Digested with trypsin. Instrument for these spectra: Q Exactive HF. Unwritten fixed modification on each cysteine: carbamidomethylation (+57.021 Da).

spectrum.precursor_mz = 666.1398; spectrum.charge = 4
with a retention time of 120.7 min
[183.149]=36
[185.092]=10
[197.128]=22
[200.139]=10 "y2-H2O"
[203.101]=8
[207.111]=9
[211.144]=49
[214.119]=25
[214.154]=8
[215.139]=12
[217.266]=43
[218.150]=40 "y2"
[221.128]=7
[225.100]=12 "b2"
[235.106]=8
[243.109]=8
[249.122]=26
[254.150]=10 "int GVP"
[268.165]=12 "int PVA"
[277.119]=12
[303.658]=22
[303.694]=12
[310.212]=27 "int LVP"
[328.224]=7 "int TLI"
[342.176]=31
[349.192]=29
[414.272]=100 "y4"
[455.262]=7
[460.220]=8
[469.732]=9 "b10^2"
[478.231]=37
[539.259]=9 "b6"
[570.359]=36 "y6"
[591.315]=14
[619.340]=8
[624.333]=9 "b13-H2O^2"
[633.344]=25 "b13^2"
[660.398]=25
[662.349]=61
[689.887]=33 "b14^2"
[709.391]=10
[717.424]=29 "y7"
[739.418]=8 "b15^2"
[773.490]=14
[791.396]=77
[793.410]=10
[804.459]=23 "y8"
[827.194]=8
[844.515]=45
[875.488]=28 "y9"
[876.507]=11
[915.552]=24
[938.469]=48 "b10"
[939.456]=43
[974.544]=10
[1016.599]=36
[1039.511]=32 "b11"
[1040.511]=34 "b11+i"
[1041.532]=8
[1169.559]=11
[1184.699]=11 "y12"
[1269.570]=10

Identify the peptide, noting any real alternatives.
HSTGGVGDKVTLILVPLVASFGVPVAK
How sure: confident, 99%
Other contenders: none found
Probably co-isolated: VNQIGTLTETFEAIEMAK, 3+, precursor 665.67. Ions: 214.119 -> b2 | 342.176 -> b3 | 349.192 -> y3 | 455.262 -> b4 | 478.231 -> y4 | 591.315 -> y5 | 662.349 -> y6 | 791.396 -> y7